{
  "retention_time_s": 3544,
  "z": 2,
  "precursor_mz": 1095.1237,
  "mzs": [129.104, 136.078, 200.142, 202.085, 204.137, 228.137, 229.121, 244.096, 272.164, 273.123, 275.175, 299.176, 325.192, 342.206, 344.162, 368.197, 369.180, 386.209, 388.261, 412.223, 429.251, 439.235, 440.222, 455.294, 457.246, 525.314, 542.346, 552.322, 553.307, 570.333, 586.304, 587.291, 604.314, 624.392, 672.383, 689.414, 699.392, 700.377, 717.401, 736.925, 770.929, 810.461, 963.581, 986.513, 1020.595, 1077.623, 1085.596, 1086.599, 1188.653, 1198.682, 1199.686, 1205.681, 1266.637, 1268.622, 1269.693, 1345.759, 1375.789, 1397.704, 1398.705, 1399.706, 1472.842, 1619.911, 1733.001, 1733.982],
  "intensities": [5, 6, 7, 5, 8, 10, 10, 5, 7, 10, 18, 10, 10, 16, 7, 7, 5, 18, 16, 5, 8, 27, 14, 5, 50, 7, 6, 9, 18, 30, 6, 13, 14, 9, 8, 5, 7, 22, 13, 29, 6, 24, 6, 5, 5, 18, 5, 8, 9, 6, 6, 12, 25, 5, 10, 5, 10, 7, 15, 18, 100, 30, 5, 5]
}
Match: ALNSAIFPGIQGGPLEHVIAGK (0.99)
Modifications: none
Elemental formula: C100H161N27O28
Calculated mass: 2188.2004 Da
Explained intensity: 71%
Bond coverage: 14 of 21
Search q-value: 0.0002
Observed mass: 2188.233 Da
Order taken from the database: A1-N3, G9-I10, P14-E16, H17-V18, G21-K22
Ions assigned: 1472.842 (y15); 457.246 (b5); 570.333 (b6); 1619.911 (y16); 736.925 (y15++); 439.235 (b5-H2O); 810.461 (y16++); 700.377 (b7-NH3); 553.307 (b6-NH3); 1077.623 (y11); 386.209 (b4); 275.175 (y3); 388.261 (y4); 440.222 (b5-NH3); 717.401 (b7); 1205.681 (y12); 325.192 (internal GGPL); 299.176 (b3); 228.137 (internal LN); 1375.789 (y14); 273.123 (internal NSA); 624.392 (y6); 552.322 (b6-H2O); 1188.653 (y12-NH3); 204.137 (y2); 429.251 (a5); 200.142 (internal LN-CO); 272.164 (internal SAI); 699.392 (b7-H2O); 368.197 (b4-H2O); 963.581 (y9); 369.180 (b4-NH3); 1733.001 (y17); 1020.595 (y10); 202.085 (internal NS); 129.104 (y1-H2O)

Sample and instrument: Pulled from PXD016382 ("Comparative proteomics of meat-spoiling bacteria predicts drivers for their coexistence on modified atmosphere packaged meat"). The sample: material: bacterial cells; medium: meat simulation medium; time: exponential growth phase. Protease used: trypsin. Precursors were fragmented using HCD; instrument: Q Exactive HF-X.